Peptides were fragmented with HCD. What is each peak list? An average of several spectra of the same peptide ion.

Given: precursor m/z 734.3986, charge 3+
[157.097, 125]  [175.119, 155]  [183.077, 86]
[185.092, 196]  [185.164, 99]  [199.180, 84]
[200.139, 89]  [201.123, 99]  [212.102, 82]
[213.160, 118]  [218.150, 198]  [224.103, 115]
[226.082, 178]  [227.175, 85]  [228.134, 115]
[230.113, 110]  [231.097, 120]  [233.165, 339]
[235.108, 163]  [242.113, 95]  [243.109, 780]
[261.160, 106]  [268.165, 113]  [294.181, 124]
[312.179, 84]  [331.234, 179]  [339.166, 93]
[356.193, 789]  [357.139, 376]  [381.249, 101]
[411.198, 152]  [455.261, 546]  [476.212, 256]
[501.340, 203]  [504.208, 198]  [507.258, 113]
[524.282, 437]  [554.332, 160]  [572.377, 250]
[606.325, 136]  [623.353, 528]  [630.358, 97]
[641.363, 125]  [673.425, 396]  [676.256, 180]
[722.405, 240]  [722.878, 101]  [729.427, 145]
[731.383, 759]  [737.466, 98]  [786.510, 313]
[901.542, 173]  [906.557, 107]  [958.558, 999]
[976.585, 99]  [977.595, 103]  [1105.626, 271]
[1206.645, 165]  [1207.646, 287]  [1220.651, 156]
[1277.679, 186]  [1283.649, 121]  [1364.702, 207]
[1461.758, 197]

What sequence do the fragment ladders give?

The precursor ion (m/z 734.3986, charge 3+) has a neutral mass of 2200.174 Da.

y fragments, read from the C-terminus, starting with one water and one proton (19.018):
y2 218.150: +199.132 = a mass that would fit A + K
y3 331.234: +113.084 = L/I
y5 501.340: +170.106 = a mass that would fit A + V, or G + L/I
y6 572.377: +71.037 = A
y7 673.425: +101.048 = T
y8 786.510: +113.085 = L/I
y9 901.542: +115.032 = D
y10 958.558: +57.016 = G
y11 1105.626: +147.068 = F
y12 1220.651: +115.025 = tentatively D
y13 1277.679: +57.028 = G
y14 1364.702: +87.023 = S
y15 1461.758: +97.056 = P
Gap between the last y ion and the whole peptide (MH+): 739.42 = an unresolved gap

Beginning at a proton (1.007), read the b ions from the N-terminus:
b2 243.109: +242.102 = a mass that would fit N + Q
b3 356.193: +113.084 = L/I
b4 455.261: +99.068 = V
b5 554.332: +99.071 = V
b6 641.363: +87.031 = S

Between the cleavages of b 641.363 and y 1461.758, by the precursor mass: 99.07 = V

Together the steps give <242.102>LVVSVPSG<115.025>FGDLTA<170.106>L<199.132>, with each open stretch written as its mass. L is written for L/I.

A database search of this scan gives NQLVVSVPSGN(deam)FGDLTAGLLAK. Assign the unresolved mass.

242.102 = NQ (calculated 242.102)
115.025 = N(deam) (calculated 115.027)
170.106 = GL (calculated 170.106)
199.132 = AK (calculated 199.132)
Its calculated mass is 2200.174 Da, and the precursor gives 2200.174.

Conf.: almost certain
Annotation: 218.150 y2 | 331.234 y3 | 501.340 y5 | 572.377 y6 | 673.425 y7 | 786.510 y8 | 901.542 y9 | 958.558 y10 | 1105.626 y11 | 1220.651 y12 | 1277.679 y13 | 1364.702 y14 | 1461.758 y15 | 731.383 y15++ | 243.109 b2 | 356.193 b3 | 455.261 b4 | 554.332 b5 | 641.363 b6 | 200.139 y2-H2O | 201.123 y2-NH3 | 226.082 b2-NH3 | 339.166 b3-NH3 | 623.353 b6-H2O | 157.097 PS-CO internal | 185.092 PS internal | 185.164 LV-CO internal | 199.180 LL-CO internal | 212.102 TAG-H2O internal | 213.160 LV internal | 224.103 PSG-H2O internal | 227.175 LL internal | 230.113 TAG internal | 242.113 PSG internal | 357.139 PSGN(deam) internal | 504.208 PSGN(deam)F internal